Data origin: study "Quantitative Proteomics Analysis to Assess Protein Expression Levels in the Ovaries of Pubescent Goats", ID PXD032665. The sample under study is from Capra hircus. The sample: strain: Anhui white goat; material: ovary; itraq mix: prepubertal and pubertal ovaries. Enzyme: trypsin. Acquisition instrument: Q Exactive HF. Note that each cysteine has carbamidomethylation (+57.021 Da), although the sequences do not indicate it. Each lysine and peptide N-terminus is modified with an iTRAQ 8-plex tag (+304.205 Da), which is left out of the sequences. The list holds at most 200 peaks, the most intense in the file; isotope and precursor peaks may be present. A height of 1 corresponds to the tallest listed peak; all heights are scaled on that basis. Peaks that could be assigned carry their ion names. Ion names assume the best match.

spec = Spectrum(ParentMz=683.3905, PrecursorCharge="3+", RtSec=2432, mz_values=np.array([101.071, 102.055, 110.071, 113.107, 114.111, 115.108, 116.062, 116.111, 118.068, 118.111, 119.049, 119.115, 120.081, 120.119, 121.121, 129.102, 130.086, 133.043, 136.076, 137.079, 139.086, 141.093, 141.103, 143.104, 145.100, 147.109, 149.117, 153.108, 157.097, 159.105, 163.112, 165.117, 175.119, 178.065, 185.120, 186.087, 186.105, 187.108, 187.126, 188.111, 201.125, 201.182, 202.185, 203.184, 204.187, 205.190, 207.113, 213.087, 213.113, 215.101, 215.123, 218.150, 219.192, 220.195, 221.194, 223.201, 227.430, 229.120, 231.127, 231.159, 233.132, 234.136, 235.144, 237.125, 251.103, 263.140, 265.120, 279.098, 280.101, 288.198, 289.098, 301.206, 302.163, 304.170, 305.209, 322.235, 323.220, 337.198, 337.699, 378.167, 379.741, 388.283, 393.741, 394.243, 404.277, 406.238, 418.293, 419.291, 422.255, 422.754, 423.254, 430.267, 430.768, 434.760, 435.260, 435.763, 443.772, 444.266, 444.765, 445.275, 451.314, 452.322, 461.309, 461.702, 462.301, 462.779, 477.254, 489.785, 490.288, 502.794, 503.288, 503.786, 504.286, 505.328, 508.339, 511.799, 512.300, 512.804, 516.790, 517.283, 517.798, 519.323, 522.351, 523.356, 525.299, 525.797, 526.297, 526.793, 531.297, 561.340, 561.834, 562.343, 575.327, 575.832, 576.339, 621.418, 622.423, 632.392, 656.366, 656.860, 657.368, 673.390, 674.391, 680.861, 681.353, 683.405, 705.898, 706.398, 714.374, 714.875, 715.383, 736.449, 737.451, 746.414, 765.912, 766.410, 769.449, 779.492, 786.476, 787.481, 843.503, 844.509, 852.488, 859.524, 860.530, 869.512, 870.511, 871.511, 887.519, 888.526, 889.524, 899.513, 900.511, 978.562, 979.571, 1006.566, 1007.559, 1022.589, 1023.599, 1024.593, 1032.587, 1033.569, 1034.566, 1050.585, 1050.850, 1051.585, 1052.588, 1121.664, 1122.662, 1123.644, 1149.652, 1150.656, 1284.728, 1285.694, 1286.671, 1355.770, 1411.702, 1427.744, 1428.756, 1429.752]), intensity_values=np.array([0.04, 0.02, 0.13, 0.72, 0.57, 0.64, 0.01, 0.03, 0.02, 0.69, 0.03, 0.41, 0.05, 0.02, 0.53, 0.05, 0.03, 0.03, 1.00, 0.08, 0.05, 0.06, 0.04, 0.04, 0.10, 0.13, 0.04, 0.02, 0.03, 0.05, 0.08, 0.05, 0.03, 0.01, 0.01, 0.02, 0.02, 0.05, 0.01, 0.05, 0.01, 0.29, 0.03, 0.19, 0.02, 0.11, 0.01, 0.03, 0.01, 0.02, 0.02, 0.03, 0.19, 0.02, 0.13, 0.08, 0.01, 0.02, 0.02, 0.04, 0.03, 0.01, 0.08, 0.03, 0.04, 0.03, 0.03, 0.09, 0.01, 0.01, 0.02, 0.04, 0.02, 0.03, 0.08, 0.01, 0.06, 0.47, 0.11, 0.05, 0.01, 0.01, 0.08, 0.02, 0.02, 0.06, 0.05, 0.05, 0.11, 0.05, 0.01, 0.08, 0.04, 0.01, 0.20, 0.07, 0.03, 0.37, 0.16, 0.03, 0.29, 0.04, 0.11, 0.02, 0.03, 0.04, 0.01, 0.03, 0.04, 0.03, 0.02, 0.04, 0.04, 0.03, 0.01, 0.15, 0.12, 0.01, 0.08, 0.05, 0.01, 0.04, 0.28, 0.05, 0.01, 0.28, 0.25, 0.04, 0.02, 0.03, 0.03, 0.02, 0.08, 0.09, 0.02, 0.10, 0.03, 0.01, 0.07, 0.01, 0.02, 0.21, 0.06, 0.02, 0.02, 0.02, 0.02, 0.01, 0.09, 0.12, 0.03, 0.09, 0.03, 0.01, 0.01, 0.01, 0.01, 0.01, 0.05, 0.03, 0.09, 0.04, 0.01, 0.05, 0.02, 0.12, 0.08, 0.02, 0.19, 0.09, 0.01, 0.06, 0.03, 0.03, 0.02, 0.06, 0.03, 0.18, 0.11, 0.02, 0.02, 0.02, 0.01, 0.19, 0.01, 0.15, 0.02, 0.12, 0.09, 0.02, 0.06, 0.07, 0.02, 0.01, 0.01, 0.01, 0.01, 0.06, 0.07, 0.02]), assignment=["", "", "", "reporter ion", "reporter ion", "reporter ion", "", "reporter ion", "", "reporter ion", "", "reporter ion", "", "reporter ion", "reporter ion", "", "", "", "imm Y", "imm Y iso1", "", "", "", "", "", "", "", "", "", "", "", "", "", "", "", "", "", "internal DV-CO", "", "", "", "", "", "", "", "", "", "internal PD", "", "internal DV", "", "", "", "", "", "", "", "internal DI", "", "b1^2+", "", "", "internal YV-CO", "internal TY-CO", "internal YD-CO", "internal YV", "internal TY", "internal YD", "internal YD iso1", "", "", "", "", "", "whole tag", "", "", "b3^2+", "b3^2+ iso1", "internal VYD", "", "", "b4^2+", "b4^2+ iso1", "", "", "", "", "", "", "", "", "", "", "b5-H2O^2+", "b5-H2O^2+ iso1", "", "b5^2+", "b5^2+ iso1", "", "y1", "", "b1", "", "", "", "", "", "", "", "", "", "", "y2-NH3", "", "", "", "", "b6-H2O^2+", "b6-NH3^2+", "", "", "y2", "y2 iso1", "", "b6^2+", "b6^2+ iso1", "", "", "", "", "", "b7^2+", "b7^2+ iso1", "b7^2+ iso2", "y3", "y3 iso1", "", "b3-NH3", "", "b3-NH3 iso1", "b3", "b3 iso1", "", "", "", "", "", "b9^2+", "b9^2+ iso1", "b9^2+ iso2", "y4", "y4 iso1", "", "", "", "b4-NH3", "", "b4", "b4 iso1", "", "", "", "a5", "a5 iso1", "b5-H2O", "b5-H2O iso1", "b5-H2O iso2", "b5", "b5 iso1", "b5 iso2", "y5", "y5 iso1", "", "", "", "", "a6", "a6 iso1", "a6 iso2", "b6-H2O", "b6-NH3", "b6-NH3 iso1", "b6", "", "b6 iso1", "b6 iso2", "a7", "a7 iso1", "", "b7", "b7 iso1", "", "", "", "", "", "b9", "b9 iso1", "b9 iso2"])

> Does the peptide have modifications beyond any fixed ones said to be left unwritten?
The answer is no.

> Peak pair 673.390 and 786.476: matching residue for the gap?
gap=113.086; residue=leucine or isoleucine (L/I); residue mass=113.084

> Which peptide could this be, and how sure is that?
RPDITYVYDVAK
Chance of being right: 99%

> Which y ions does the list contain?
y1, y2, y3, y4 and y5.

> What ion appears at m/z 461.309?
m/z 461.309: b1, the first residue (R), charge 1+.

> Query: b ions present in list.
b1, b3, b4, b5, b6, b7 and b9.

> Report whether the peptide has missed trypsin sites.
Zero missed sites.